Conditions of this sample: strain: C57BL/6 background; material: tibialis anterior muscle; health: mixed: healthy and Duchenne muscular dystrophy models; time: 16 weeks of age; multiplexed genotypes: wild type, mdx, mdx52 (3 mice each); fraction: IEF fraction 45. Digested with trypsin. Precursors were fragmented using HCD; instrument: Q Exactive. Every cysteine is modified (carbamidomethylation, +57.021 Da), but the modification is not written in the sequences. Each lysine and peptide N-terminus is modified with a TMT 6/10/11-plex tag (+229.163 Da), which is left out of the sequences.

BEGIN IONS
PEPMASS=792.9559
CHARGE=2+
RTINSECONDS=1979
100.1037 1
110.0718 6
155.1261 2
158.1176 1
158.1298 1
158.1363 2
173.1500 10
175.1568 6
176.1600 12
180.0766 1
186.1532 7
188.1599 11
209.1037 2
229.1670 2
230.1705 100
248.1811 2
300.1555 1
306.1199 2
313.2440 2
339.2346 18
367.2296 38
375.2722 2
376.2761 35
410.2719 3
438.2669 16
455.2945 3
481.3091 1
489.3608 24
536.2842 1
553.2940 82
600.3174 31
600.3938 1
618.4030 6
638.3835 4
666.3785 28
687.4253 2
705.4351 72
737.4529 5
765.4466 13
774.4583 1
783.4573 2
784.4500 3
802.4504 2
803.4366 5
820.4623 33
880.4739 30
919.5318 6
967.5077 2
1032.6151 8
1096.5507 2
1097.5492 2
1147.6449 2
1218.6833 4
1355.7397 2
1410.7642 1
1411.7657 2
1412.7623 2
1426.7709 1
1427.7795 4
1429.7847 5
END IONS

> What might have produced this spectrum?
HADLVN[+0.9840]SELK (99%)

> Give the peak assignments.
H immonium = 110.0718, intact tag = 230.1705, internal-ADL = 300.1555, a1 = 339.2346, b1 = 367.2296, y1 = 376.2761, a2 = 410.2719, b2 = 438.2669, y2 = 489.3608, b3 = 553.2940, y3-18 = 600.3938, y3 = 618.4030, a4 = 638.3835, b4 = 666.3785, y4-18 = 687.4253, y4 = 705.4351, a5 = 737.4529, b5 = 765.4466, y5-18 = 802.4504, y5-17 = 803.4366, y5 = 820.4623, b6 = 880.4739, y6 = 919.5318, b7 = 967.5077, y7 = 1032.6151, b8 = 1096.5507, b8+i = 1097.5492, y8 = 1147.6449, y9 = 1218.6833

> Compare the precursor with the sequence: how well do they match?
The calculated m/z equals 792.9535; accordingly, the error equals +3.0 ppm.

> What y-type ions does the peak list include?
y1, y2, y3, y4, y5, y6, y7, y8 and y9.

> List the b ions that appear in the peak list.
b1, b2, b3, b4, b5, b6, b7 and b8.